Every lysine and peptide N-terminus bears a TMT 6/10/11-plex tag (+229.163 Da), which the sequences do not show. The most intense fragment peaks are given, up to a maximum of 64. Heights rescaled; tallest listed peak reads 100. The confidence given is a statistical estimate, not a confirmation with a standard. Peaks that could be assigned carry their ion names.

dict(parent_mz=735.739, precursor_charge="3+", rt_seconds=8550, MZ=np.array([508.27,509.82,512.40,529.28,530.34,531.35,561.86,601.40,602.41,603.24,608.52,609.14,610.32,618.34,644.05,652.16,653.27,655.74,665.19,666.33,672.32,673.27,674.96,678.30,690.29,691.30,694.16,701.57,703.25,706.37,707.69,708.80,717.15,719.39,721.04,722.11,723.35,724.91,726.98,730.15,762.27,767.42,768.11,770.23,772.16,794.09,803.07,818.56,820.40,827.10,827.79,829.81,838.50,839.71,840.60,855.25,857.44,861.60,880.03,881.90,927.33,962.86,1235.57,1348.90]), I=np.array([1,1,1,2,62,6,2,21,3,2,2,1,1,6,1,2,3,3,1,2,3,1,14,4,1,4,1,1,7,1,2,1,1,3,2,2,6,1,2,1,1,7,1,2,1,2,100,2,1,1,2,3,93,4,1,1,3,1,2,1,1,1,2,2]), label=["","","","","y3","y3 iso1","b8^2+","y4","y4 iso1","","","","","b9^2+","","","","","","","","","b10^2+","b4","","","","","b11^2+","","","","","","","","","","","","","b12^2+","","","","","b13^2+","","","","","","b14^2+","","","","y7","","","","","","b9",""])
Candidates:
1. YN[Deamidated]GLPSMEILGQAAPGK | high
PTMs: deamidation on N2 | Molecular formula: C93[13C]8H163N21[15N]2O29S | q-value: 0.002

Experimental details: The protein sample was treated with trypsin for digestion. Acquisition details: instrument Orbitrap Fusion Lumos, fragmentation CID. Fragment masses are of low resolution, good to about 0.5 m/z.